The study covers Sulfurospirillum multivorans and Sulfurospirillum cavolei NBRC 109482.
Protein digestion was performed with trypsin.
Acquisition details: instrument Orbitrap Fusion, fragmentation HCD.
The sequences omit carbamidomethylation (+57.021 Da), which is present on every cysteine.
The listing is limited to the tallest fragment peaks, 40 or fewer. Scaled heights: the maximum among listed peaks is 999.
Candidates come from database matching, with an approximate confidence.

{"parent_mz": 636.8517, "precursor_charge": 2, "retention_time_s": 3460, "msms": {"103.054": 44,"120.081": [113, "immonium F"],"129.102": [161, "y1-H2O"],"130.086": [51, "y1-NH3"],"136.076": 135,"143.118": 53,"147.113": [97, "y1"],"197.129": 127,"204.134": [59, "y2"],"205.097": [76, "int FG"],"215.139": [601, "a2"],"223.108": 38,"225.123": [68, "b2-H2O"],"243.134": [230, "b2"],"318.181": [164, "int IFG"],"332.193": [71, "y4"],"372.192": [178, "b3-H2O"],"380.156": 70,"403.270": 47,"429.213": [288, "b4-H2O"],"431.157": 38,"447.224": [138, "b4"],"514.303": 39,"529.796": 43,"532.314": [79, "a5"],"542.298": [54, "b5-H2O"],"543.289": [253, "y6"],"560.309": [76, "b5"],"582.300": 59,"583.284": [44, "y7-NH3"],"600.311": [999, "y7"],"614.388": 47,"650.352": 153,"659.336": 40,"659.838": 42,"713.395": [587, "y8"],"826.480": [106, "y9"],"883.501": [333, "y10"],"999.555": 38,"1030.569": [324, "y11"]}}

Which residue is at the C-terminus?
Lysine, written K.

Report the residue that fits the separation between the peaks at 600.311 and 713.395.
Between the peaks lies a gap of 113.084, matching leucine or isoleucine (L/I), for which the residue mass is 113.084.

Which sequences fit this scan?
1. EIFGLIGPNGAGK	0.99

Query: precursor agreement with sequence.
Computed m/z 636.8510, giving +1.1 ppm error.